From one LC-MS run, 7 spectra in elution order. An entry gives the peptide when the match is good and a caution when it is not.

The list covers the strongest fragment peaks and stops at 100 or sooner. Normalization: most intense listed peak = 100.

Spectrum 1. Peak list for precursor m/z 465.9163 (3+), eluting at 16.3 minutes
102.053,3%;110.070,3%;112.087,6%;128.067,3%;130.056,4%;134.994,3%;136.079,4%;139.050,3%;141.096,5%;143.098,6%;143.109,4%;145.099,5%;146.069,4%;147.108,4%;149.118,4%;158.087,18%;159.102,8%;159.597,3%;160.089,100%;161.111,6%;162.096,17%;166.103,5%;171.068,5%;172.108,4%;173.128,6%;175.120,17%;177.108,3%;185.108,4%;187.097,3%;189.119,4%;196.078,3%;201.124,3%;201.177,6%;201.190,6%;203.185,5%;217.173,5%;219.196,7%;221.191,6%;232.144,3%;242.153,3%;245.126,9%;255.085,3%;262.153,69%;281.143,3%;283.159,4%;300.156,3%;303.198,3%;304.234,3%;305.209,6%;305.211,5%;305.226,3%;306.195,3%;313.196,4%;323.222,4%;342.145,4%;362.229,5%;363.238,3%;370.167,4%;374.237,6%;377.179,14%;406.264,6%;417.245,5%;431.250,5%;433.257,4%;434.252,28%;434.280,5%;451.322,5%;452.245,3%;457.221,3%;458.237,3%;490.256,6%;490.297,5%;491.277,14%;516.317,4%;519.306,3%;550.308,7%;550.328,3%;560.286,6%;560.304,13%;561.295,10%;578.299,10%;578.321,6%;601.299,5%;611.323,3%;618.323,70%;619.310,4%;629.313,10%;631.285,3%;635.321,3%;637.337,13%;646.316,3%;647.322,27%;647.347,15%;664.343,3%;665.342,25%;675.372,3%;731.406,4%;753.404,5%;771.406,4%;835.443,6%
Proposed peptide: (itraq8)-EGSSIGAIDSR
Estimated confidence: confident
Assignments: 112.09 (imm. R-17), 173.13 (internal-SI-28), 175.12 (y1), 201.12 (internal-SI), 245.13 (y2-17), 262.15 (y2), 300.16 (internal-AID), 305.21 (intact tag), 377.18 (y3), 406.26 (a1), 434.25 (b1), 490.26 (y4), 491.28 (b2), 550.31 (a3), 560.30 (b3-18), 561.30 (y5), 578.30 (b3), 601.30 (y6-17), 618.32 (y6), 647.32 (b4-18), 665.34 (b4), 731.41 (y7), 835.44 (b6)

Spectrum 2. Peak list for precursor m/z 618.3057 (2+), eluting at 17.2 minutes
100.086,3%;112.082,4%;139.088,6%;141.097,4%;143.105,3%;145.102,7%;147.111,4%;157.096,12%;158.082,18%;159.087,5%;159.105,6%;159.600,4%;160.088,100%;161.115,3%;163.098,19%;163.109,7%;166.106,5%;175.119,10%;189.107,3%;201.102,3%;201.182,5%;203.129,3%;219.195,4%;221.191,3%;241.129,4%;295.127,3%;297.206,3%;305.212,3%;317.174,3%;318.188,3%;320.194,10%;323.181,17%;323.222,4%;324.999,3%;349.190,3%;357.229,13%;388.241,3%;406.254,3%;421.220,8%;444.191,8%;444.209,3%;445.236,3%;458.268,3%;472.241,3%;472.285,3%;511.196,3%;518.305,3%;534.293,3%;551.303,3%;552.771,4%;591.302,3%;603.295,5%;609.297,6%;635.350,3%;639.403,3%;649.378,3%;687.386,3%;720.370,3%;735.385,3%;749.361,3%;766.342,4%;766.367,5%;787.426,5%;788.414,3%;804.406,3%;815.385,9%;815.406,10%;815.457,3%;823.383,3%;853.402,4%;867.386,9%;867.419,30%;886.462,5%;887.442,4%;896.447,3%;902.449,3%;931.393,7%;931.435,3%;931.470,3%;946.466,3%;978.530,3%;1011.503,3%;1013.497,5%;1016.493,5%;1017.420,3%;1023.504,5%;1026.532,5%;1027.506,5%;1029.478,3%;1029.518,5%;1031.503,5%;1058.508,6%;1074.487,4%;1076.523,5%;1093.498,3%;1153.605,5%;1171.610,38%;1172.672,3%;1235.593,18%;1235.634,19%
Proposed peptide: (itraq8)-TYMDVM(ox)R
Estimated confidence: leaning
Assignments: 175.12 (y1), 305.21 (intact tag), 406.25 (b1), 421.22 (y3), 551.30 (b2-18), 603.30 (y5-64), 609.30 (prec-18^2+), 815.39 (b4), 896.45 (b5-18)

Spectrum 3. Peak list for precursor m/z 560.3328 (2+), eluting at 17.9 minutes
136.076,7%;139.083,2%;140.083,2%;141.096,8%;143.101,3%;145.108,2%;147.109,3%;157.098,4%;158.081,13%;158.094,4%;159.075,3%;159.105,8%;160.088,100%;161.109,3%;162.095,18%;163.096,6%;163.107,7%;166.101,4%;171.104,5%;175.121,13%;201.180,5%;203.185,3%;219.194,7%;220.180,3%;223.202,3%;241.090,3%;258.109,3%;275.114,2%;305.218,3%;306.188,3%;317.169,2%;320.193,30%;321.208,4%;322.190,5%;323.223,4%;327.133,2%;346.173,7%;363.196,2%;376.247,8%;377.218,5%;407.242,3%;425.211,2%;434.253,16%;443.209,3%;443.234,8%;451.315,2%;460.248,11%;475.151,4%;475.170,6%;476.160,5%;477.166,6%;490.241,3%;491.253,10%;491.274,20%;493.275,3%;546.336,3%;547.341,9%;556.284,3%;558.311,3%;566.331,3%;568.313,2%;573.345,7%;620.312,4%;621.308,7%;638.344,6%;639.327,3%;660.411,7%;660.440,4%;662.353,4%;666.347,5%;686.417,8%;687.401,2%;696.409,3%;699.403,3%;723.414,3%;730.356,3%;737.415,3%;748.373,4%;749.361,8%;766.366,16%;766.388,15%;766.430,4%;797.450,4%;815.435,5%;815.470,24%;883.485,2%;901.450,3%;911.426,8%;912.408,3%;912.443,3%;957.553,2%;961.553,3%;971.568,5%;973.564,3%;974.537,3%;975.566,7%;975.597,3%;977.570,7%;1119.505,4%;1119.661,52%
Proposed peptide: (itraq8)-EILPSTR
Estimated confidence: fairly confident
Assignments: 158.09 (y1-17), 175.12 (y1), 346.17 (y3-17), 363.20 (y3), 434.25 (b1), 460.25 (y4), 547.34 (b2), 573.35 (y5), 660.41 (b3), 686.42 (y6), 1119.66 (prec)

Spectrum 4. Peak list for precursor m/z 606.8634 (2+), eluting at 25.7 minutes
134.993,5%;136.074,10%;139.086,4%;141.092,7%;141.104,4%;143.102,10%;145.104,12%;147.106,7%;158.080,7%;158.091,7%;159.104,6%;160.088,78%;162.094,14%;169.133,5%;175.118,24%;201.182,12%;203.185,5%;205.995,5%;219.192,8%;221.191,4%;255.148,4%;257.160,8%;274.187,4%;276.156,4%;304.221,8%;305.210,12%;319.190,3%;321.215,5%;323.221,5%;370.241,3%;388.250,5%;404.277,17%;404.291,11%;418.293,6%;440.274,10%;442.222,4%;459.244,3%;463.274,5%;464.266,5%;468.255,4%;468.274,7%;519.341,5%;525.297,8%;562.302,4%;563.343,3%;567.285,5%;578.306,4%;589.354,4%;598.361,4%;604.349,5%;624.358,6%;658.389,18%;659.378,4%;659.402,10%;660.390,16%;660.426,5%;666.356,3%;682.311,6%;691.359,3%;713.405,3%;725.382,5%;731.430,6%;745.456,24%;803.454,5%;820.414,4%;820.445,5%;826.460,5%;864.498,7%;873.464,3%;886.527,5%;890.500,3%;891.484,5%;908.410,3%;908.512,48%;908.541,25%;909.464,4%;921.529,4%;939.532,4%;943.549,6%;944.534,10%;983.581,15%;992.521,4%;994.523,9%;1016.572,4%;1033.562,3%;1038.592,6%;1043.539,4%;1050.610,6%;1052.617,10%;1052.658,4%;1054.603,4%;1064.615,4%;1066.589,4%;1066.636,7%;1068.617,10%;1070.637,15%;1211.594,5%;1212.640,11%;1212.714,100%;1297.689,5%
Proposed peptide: (itraq8)-YGVTTIVR
Estimated confidence: tentative
Other candidates: (itraq8)-YGVTTLVR (tentative)
Assignments, taking the likeliest candidate: 136.07 (imm. Y), 158.09 (y1-17), 175.12 (y1), 257.16 (y2-17), 274.19 (y2), 305.21 (intact tag), 370.24 (y3-17), 440.27 (a1), 468.27 (b1), 525.30 (b2), 598.36 (prec-17^2+), 624.36 (b3), 745.46 (y7), 826.46 (b5), 921.53 (b6-18), 939.53 (b6), 1212.71 (prec)

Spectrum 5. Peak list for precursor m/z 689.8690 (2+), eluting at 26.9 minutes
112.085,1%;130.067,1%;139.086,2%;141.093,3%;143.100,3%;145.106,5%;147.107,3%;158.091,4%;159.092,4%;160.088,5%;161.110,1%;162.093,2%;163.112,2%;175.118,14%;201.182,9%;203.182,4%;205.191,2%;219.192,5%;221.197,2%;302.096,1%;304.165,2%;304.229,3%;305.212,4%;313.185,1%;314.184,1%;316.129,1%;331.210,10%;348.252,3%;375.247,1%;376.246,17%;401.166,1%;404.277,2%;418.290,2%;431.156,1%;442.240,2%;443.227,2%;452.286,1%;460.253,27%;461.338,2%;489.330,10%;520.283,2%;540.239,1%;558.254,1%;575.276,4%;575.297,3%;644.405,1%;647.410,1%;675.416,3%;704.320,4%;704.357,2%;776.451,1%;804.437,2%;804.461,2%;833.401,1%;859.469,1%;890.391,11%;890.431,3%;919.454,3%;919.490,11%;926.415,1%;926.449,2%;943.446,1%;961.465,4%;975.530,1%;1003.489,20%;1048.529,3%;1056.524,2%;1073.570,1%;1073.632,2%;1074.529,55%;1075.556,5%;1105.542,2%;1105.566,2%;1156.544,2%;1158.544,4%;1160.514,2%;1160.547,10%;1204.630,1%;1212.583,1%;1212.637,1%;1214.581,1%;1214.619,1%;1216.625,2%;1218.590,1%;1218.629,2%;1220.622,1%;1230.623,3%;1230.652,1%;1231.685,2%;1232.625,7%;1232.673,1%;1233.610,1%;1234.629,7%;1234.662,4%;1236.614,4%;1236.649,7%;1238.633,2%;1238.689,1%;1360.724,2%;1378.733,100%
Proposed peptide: (itraq8)-ALWEDEGVR
Estimated confidence: fairly confident
Assignments: 158.09 (y1-17), 159.09 (imm. W), 175.12 (y1), 302.10 (internal-DEG), 305.21 (intact tag), 314.18 (y3-17), 331.21 (y3), 348.25 (a1), 376.25 (b1), 401.17 (internal-DEGV), 431.16 (internal-WED), 442.24 (y4-18), 443.23 (y4-17), 460.25 (y4), 461.34 (a2), 489.33 (b2), 558.25 (y5-17), 575.28 (y5), 647.41 (a3), 675.42 (b3), 704.32 (y6), 804.46 (b4), 890.39 (y7), 919.49 (b5), 1003.49 (y8), 1048.53 (b6), 1105.54 (b7), 1204.63 (b8), 1378.73 (prec)

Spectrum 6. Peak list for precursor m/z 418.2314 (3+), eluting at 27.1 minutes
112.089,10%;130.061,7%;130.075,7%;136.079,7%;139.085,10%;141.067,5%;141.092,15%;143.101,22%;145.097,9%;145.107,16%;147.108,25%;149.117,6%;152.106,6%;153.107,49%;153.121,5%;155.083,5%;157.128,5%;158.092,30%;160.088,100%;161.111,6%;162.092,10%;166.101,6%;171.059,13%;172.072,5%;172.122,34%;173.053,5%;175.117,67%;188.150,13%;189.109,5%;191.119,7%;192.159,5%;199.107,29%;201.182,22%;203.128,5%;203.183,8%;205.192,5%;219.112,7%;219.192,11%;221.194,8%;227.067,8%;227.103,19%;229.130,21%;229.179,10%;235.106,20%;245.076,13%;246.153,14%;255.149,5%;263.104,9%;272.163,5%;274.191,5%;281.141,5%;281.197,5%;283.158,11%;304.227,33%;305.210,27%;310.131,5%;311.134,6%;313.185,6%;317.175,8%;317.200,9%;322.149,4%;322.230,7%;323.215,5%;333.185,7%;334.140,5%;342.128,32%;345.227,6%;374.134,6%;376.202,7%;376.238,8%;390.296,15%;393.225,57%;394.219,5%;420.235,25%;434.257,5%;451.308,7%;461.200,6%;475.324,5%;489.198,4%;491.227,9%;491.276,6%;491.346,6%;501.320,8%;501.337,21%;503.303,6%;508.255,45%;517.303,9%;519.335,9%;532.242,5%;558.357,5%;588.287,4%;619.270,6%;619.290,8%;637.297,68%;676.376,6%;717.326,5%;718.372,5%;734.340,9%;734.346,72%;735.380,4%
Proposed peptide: (itraq8)-LTPEDFAR
Estimated confidence: confident
Assignments: 158.09 (y1-17), 175.12 (y1), 229.13 (y2-17), 246.15 (y2), 305.21 (intact tag), 334.14 (internal-DFA), 342.13 (internal-PED), 376.20 (y3-17), 390.30 (a1), 393.23 (y3), 489.20 (internal-PEDF), 491.23 (y4-17), 491.35 (a2), 501.34 (b2-18), 508.26 (y4), 519.34 (b2), 619.29 (y5-18), 637.30 (y5), 717.33 (y6-17), 734.35 (y6)

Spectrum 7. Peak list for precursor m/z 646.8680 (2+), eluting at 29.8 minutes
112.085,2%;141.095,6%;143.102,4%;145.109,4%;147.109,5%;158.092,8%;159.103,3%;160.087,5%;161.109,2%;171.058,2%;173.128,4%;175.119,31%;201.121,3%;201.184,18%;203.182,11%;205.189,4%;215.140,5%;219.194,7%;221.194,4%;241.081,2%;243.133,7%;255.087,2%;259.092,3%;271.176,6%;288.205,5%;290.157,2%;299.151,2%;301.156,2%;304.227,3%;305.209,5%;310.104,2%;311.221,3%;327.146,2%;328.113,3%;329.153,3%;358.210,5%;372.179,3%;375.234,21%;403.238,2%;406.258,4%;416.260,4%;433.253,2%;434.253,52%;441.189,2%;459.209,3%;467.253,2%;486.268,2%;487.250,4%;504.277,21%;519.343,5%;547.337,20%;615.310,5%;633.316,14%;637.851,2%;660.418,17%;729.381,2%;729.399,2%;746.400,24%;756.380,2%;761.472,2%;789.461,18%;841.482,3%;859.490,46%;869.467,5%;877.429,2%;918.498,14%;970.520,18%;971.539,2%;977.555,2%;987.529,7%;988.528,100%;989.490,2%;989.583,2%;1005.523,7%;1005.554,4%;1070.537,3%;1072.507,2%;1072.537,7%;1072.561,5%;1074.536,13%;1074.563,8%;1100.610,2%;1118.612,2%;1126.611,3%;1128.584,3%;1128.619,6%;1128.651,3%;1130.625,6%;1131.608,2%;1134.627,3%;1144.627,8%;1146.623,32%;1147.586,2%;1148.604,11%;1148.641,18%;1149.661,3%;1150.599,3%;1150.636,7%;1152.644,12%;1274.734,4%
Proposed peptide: (itraq8)-EILEESLR
Estimated confidence: confident
Assignments: 112.09 (imm. R-17), 158.09 (y1-17), 173.13 (internal-SL-28), 175.12 (y1), 201.12 (internal-SL), 215.14 (internal-LE-28), 241.08 (internal-EE-18), 243.13 (internal-LE), 259.09 (internal-EE), 271.18 (y2-17), 288.21 (y2), 305.21 (intact tag), 358.21 (y3-17), 375.23 (y3), 406.26 (a1), 434.25 (b1), 459.21 (internal-LEES), 486.27 (y4-18), 487.25 (y4-17), 504.28 (y4), 519.34 (a2), 547.34 (b2), 615.31 (y5-18), 633.32 (y5), 660.42 (b3), 729.38 (y6-17), 746.40 (y6), 761.47 (a4), 789.46 (b4), 841.48 (y7-18), 859.49 (y7), 918.50 (b5), 987.53 (b6-18), 1005.55 (b6), 1100.61 (b7-18), 1118.61 (b7)

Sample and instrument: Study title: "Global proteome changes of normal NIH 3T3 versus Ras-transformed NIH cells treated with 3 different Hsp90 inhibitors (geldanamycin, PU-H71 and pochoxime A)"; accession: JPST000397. The sample material stems from Mus musculus. Experimental condition: material: cultured fibroblast cells; time: 24 h treatment; medium: DMEM with 10% fetal bovine serum; mixed in run: normal NIH-3T3 and Ras-transformed NIH-3T3 cells treated with vehicle (DMSO), geldanamycin, PU-H71 or pochoxime A. Peptides were generated by digestion with trypsin. MS used: TripleTOF 5600.